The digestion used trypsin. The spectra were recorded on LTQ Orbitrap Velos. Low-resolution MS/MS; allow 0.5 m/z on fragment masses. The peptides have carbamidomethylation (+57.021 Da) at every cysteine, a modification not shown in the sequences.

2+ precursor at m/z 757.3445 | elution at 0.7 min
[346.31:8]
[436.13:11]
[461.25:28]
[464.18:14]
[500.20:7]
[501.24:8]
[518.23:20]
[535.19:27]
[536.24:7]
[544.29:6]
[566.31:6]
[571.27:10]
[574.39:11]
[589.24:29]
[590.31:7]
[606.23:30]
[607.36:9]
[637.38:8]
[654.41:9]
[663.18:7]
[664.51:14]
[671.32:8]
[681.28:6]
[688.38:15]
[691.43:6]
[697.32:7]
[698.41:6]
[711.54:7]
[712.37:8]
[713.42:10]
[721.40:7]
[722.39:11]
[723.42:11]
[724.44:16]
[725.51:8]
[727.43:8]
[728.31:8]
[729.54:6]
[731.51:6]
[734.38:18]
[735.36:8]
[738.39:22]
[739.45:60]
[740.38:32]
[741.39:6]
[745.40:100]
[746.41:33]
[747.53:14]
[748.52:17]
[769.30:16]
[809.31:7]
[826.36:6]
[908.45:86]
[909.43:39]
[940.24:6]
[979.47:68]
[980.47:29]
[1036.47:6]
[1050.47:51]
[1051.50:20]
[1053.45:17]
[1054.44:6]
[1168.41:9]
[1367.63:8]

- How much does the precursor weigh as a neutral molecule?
  Computed: 1512.674 Da. Method: (m/z − 1.00728) × 2.

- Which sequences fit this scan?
  ADNYAAYGNLDAQK
Confidence in the match: 99%

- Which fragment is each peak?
  346.31: y3, 436.13: a4, 461.25: y4, 464.18: b4, 518.23: b5-NH3, 535.19: b5, 536.24: b5+i, 574.39: y5, 589.24: b6-NH3, 590.31: b6-NH3+i, 606.23: b6, 607.36: b6+i, 664.51: y12^2, 671.32: y6-NH3, 688.38: y6, 727.43: y7-H2O, 745.40: y7, 746.41: y7+i, 748.52: precursor-H2O^2, 769.30: b7, 809.31: b8-NH3, 826.36: b8, 908.45: y8, 909.43: y8+i, 940.24: b9, 979.47: y9, 980.47: y9+i, 1036.47: b10-NH3, 1050.47: y10, 1051.50: y10+i, 1053.45: b10, 1054.44: b10+i, 1168.41: b11, 1367.63: b13

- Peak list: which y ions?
  y3, y4, y5, y6, y7, y8, y9, y10 and y12.

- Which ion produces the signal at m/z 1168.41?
  For m/z 1168.41, the assignment is b11: the first 11 residues (ADNYAAYGNLD), charge 1+.

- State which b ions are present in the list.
  b4, b5, b6, b7, b8, b9, b10, b11 and b13.